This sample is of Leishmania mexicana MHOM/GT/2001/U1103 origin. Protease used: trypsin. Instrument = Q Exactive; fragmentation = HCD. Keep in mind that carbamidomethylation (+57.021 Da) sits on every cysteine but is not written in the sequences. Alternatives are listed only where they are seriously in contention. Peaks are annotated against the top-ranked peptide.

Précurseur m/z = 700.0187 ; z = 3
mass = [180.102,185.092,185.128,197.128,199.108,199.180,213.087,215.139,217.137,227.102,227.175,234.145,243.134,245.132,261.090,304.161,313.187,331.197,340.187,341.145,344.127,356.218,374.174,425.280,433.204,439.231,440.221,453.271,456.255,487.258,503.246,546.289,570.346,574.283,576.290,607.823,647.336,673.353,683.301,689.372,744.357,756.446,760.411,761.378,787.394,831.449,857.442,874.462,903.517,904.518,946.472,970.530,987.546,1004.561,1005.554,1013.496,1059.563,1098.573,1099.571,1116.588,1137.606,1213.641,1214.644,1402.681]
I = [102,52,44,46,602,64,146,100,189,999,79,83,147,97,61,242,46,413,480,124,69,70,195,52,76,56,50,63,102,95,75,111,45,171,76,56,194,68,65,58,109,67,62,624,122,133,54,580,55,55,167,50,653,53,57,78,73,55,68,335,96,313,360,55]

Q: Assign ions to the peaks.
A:
217.14  a2
234.15  y2
245.13  b2
313.19  y3-H2O
331.20  y3
374.17  b3
487.26  b4
503.25  y5
574.28  y6
673.35  y7
787.39  y8
1013.50  y10

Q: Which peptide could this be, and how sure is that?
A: LMELLLEENPENVAGDPSK - very strong, 99%

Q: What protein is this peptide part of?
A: Flagellar radial spoke protein (LMXM_13_0430, E9AP67), residues 39 to 57.

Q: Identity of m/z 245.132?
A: The peak at m/z 245.132 is b2: the first 2 residues (LM), charge 1+.

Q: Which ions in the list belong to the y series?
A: y2, y3, y5, y6, y7, y8 and y10.

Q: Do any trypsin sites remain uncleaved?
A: No, none.